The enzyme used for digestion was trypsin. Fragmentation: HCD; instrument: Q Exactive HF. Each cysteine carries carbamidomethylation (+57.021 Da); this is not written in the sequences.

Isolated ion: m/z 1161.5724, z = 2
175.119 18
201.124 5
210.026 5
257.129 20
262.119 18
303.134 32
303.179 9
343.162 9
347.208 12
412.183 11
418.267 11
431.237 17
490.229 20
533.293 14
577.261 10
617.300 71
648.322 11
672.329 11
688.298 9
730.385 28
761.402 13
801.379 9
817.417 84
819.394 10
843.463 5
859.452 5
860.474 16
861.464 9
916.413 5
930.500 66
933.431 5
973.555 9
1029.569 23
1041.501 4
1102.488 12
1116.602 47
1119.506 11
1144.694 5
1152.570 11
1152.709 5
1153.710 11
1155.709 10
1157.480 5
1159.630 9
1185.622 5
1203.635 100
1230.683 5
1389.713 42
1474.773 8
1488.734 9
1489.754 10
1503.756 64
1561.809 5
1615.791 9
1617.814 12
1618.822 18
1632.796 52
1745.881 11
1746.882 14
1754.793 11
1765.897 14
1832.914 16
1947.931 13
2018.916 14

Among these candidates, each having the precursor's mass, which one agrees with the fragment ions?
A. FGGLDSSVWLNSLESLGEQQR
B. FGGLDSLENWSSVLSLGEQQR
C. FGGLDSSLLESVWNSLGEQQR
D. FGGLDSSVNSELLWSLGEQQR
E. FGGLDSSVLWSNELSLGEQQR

Which one? B, FGGLDSLENWSSVLSLGEQQR. Count the b and y ions that match: 12 for A, 22 for B, 12 for C, 12 for D and 13 for E.

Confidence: 99%
Peak annotations: 175.119 is y1, 201.124 is internal SL, 262.119 is b3, 303.179 is y2, 343.162 is internal GGLD, 431.237 is y3, 490.229 is b5, 577.261 is b6, 617.300 is y5, 730.385 is y6, 801.379 is b8-H2O, 817.417 is y7, 819.394 is b8, 916.413 is b9-NH3, 930.500 is y8, 933.431 is b9, 1029.569 is y9, 1102.488 is b10-NH3, 1116.602 is y10, 1119.506 is b10, 1152.570 is p-H2O++, 1185.622 is y11-H2O, 1203.635 is y11, 1389.713 is y12, 1503.756 is y13, 1632.796 is y14, 1745.881 is y15, 1746.882 is y15 13C, 1832.914 is y16, 1947.931 is y17